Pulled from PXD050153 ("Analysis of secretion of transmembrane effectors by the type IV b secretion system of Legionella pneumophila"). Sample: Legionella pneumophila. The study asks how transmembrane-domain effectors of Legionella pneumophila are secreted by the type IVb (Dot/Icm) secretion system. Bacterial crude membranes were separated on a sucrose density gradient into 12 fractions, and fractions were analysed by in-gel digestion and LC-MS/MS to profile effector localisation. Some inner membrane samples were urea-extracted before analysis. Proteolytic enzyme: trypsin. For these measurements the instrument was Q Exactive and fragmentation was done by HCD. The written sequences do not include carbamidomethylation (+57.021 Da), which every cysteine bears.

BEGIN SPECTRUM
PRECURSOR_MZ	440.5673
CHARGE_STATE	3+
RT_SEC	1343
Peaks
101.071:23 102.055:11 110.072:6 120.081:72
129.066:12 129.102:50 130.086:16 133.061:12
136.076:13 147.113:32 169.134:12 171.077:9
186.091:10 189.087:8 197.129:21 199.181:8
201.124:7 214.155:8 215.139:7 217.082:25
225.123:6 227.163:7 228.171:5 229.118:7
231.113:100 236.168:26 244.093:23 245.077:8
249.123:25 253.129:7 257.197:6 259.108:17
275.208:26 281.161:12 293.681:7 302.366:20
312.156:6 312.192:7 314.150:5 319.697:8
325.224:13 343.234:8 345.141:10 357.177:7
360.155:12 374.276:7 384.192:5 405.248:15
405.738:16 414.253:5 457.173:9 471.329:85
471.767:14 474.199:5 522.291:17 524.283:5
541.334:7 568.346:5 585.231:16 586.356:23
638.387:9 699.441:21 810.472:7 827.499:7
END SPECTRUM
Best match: EFTDQLDPVKK - 99%
Modified residues: none; Chemical formula: C59H94N14O20; Calculated monoisotopic mass: 1318.6769 Da; Mass error: +2.4 ppm; Share of listed intensity explained: 68%; Bond coverage: 9 of 10; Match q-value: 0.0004; Observed mass: 1318.680 Da; Order not fixed by the main ion series: E1-F2
Fragment matches: y1 147.113, y2 275.208, y3 374.276, y4 471.329, y4++ 236.168, y5 586.356, y5++ 293.681, y6 699.441, y7 827.499, y7++ 414.253, y8++ 471.767, y9++ 522.291, y1-H2O 129.102, y1-NH3 130.086, y2-H2O 257.197, y5-H2O 568.346, y7-NH3 810.472, y7-H2O++ 405.248, y7-NH3++ 405.738, b2-H2O 259.108, b3-H2O 360.155, a1 102.055, a2 249.123, internal PV-CO 169.134, internal TD-CO 189.087, internal PV 197.129, internal LD-CO 201.124, internal TD 217.082, internal VK 228.171, internal LD 229.118, internal DQ 244.093, internal DPV 312.156, internal PVK 325.224, internal TDQ 345.141, internal DQL 357.177, immonium Q 101.071, immonium F 120.081